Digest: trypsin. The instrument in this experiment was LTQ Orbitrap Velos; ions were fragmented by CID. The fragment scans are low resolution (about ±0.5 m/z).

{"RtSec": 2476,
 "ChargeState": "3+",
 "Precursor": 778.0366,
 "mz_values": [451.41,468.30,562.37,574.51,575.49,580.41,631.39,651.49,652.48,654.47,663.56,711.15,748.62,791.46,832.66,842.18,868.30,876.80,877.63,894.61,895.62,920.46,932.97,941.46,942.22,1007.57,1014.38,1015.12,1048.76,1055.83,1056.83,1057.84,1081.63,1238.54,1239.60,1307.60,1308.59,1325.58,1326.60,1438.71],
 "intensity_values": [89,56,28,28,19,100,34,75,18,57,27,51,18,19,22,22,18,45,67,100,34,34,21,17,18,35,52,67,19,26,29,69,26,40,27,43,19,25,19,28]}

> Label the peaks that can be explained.
* 451.41 = y1
* 580.41 = y2
* 651.49 = y3
* 894.61 = y5
* 932.97 = y13^2
* 468.30 = b1
* 631.39 = b2
* 791.46 = b3
* 920.46 = b4
* 1238.54 = b7
* 1325.58 = b8
* 1438.71 = b9
* 876.80 = b12^2
* 941.46 = b13^2
* 562.37 = y2-H2O
* 574.51 = y8-H2O^2
* 1307.60 = b8-H2O
* 711.15 = b9-H2O^2
* 832.66 = b11-H2O^2
* 654.47 = b8-H2O^2 or y9-H2O^2
* 663.56 = y9^2 or b8^2
* 1007.57 = y6 or b5
* 652.48 = y3 M+1
* 895.62 = y5 M+1
* 1239.60 = b7 M+1
* 1308.59 = b8-H2O M+1
* 1326.60 = b8 M+1

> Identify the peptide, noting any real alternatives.
(itraq8)-YYC(cam)ESC(cam)ASLQDAEK(itraq8) [99%]

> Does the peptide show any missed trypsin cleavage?
None were missed.